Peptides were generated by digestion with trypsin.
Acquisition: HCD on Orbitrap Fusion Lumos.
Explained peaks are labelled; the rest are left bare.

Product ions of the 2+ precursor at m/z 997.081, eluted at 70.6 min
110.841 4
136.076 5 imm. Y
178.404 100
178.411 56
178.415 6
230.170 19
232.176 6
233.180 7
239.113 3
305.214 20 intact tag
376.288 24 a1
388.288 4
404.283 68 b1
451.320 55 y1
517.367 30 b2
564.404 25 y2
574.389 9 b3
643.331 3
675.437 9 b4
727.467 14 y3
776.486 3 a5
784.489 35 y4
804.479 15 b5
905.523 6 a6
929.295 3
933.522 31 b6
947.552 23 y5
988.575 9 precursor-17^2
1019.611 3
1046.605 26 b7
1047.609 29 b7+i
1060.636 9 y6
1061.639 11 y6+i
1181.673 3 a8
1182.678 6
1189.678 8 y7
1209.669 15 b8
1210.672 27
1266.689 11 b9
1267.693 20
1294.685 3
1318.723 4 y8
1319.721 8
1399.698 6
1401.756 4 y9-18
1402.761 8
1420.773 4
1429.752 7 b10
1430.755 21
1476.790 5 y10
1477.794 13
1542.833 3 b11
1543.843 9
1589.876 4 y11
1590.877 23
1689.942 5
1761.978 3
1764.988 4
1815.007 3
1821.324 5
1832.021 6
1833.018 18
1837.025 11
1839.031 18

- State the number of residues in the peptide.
  Length: 12 residues.

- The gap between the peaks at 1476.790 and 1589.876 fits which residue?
  The interval measures 113.086 and matches leucine or isoleucine (L/I), residue mass 113.084.

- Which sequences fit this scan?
  [TMTpro]-VLGTEELYGYLK[TMTpro]
Reliability: confident

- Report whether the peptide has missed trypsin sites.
  No.

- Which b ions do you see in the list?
  b1, b2, b3, b4, b5, b6, b7, b8, b9, b10 and b11.

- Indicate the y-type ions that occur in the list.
  y1, y2, y3, y4, y5, y6, y7, y8, y10 and y11.

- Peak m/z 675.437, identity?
  m/z 675.437 represents b4, namely the first 4 residues (VLGT), charge 1+.